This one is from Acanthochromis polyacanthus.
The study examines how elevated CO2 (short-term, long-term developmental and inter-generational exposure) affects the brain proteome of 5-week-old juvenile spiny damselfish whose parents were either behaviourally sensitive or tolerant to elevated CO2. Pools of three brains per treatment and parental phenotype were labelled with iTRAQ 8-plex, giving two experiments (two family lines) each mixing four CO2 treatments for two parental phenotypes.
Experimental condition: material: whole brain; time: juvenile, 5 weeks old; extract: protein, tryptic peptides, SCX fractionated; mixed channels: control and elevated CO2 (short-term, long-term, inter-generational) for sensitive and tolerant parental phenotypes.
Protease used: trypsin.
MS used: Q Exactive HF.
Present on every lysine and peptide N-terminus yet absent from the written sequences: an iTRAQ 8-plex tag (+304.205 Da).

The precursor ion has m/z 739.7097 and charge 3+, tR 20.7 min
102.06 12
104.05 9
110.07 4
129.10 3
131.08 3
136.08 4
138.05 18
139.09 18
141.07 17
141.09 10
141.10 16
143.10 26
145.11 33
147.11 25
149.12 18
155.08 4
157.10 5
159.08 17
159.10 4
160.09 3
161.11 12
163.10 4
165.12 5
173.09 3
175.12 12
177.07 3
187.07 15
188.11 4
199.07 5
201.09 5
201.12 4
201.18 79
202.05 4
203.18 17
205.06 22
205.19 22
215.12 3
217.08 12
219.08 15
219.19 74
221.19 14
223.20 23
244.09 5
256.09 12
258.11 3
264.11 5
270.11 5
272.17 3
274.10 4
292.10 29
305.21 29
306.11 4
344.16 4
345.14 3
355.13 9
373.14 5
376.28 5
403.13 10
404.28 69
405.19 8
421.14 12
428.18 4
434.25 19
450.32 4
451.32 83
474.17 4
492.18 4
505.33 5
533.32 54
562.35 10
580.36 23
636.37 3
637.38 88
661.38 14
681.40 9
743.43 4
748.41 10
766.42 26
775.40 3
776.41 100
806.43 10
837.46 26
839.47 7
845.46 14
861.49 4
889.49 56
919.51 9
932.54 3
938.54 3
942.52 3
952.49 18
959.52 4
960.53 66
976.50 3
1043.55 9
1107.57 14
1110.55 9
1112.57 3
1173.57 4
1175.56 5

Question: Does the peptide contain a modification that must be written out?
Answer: Yes, it bears oxidation on M7.

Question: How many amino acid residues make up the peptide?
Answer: 15 residues in total.

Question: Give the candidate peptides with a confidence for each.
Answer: VEQDLAM[+15.9949]GTDAEGEK - 99%

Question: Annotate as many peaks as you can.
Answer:
451.32,y1
580.36,y2
637.38,y3
766.42,y4
837.46,y5
952.49,y6
1110.55,y8
404.28,b1
533.32,b2
661.38,b3
776.41,b4
889.49,b5
960.53,b6
1107.57,b7
562.35,y2-H2O
748.41,y4-H2O
942.52,b6-H2O
376.28,a1
505.33,a2
861.49,a5
932.54,a6
131.08,int. GT-CO
141.07,int. GT-H2O
159.08,int. GT
173.09,int. AE-CO
177.07,int. M[+15.9949]G-CO
187.07,int. DA
199.07,int. TD-H2O
201.09,int. AE
205.06,int. M[+15.9949]G
217.08,int. TD
219.08,int. AM[+15.9949]
244.09,int. QD
256.09,int. GTD-H2O
274.10,int. GTD
306.11,int. M[+15.9949]GT
345.14,int. GTDA
355.13,int. EQD-H2O
373.14,int. EQD
421.14,int. M[+15.9949]GTD
102.06,immonium E
104.05,immonium M
305.21,tag ion
Likely also present: EVPSQMSSEVSATEK (3+, m/z 739.72): y3 681.40, y5 839.47, b5 845.46, y6 938.54, b6 976.50